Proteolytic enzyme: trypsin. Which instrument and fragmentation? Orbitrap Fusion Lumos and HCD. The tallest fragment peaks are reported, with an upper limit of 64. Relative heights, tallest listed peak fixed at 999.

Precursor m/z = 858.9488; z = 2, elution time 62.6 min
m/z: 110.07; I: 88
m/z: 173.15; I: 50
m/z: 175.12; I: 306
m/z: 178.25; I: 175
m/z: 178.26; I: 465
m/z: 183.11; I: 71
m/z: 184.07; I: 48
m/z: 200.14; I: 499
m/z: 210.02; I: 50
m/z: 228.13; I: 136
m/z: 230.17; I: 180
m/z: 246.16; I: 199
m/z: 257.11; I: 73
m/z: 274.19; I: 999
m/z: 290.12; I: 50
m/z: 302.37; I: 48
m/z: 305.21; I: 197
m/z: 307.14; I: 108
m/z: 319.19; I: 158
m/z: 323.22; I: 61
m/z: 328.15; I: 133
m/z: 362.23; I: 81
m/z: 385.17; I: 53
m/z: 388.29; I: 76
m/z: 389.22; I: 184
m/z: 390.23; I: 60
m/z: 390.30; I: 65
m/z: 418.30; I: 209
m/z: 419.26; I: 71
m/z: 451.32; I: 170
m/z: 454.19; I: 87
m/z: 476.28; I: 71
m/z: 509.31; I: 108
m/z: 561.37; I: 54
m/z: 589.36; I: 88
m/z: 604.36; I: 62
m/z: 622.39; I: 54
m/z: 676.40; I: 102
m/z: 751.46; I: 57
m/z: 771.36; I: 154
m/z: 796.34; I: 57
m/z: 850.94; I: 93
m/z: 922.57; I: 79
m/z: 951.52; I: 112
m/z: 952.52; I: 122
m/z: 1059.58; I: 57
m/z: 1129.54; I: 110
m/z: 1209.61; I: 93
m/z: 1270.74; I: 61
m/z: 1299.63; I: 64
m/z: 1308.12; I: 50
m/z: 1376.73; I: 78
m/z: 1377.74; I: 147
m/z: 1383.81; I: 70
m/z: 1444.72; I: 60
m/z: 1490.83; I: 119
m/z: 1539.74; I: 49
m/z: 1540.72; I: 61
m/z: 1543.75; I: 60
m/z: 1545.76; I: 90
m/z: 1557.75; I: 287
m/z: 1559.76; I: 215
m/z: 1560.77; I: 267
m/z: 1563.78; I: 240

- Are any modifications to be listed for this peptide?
  Yes, as follows: a TMTpro tag on the N-terminus.

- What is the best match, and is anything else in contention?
  (+304.21)-NGISFQVYDDVR - 0.99

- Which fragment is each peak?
  175.12 y1 +R; 274.19 y2 +V; 389.22 y3 +D; 419.26 b1 +(+304.21)-N; 476.28 b2 +G; 589.36 b3 +I; 676.40 b4 +S; 951.52 b6 +FQ; 561.37 a3; 305.21 intact tag

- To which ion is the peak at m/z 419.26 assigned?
  The peak at m/z 419.26 is the ion b1, which here means the first residue (N), charge 1+.